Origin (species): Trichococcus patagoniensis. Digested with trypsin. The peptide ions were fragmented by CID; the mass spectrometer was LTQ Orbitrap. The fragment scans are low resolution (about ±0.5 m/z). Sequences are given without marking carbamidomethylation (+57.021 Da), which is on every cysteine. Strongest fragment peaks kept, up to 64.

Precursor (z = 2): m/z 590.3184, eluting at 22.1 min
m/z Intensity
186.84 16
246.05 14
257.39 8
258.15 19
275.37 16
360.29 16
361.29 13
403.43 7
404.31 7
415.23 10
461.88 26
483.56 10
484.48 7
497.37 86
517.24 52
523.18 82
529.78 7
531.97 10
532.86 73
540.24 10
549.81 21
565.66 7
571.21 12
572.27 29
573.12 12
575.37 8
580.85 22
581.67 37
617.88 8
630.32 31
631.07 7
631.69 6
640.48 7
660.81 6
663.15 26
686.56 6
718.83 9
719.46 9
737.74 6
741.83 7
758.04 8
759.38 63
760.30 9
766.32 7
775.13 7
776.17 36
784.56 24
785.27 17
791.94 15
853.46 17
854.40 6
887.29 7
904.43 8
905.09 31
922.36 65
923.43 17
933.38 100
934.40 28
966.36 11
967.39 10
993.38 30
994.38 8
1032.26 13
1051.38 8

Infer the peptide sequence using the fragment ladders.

Since the precursor at m/z 590.3184 has charge 2+, its neutral mass is 1178.622 Da.

Series: y; read from: C-terminus; start: water plus a proton (19.018):
y? 404.31: +385.29 = a gap, not read here
y? 517.24: +112.93 = L/I
y? 630.32: +113.08 = L/I
y? 759.38: +129.06 = E
y? 922.36: +162.98 = Y
y? 993.38: +71.02 = A
Last y -> MH+ (whole peptide): 186.25 = a gap consistent with W, or A + D, or E + G, or S + V

Reading the b ions from the N-terminus, with a proton (1.007) as the start:
b? 186.84: +185.83 = a gap consistent with W, or A + D, or E + G, or S + V
b? 663.15: +476.31 = a gap, not read here
b? 776.17: +113.02 = L/I
b? 905.09: +128.92 = E
How far from the last b ion to MH+ minus water? 256.53 = a mass that would fit K/Q + K/Q

Combined: [185.83]AYELLE[256.53]. These steps give only the mass of each gap. Any L could be I.

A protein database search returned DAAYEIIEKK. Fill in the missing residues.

185.83 Da is DA, whose residues add up to 186.064.
256.53 Da is KK, whose residues add up to 256.190.
Whole peptide: calculated 1178.618 Da, measured 1178.622.

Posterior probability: 0.99
Marked peaks: 404.31 (y3), 517.24 (y4), 630.32 (y5), 759.38 (y6), 922.36 (y7), 461.88 (y7 2+), 993.38 (y8), 497.37 (y8 2+), 532.86 (y9 2+), 186.84 (b2), 663.15 (b6), 776.17 (b7), 905.09 (b8), 904.43 (y7-H2O), 531.97 (b5-H2O), 758.04 (b7-H2O), 887.29 (b8-H2O), 258.15 (b3 or y2-NH3), 760.30 (y6 13C), 923.43 (y7 13C), 994.38 (y8 13C)